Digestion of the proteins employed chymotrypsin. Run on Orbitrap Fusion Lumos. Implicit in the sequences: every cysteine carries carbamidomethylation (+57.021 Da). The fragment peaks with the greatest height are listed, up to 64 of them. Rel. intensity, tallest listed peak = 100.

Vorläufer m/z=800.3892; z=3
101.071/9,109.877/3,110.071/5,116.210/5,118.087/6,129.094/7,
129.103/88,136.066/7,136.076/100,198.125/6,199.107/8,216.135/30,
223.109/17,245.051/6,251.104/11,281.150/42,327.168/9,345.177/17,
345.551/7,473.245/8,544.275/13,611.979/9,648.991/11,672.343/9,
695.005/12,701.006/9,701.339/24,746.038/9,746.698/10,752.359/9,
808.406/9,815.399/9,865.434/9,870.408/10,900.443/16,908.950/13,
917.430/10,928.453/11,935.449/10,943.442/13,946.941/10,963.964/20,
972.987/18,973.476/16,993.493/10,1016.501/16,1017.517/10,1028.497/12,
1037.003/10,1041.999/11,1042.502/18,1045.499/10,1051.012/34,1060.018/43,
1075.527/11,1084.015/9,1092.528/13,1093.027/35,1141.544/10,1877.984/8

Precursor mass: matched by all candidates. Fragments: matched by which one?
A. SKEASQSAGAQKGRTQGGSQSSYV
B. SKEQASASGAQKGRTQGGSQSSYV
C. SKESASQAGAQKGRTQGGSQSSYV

B fits best.

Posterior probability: 99%
Explained peaks: 118.087 y1 | 281.150 y2 | 928.453 y19 2+ | 963.964 y20 2+ | 1092.528 y22 2+ | 216.135 b2 | 345.177 b3 | 544.275 b5 | 917.430 b10 | 1045.499 b11 | 808.406 b16 2+ | 865.434 b18 2+ | 908.950 b19 2+ | 972.987 b20 2+ | 1016.501 b21 2+ | 1060.018 b22 2+ | 1141.544 b23 2+ | 1084.015 y22-NH3 2+ | 198.125 b2-H2O | 199.107 b2-NH3 | 327.168 b3-H2O | 900.443 b19-NH3 2+ | 1051.012 b22-H2O 2+ | 223.109 internal SY-CO | 251.104 internal SY | 101.071 imm(Q) | 136.076 imm(Y)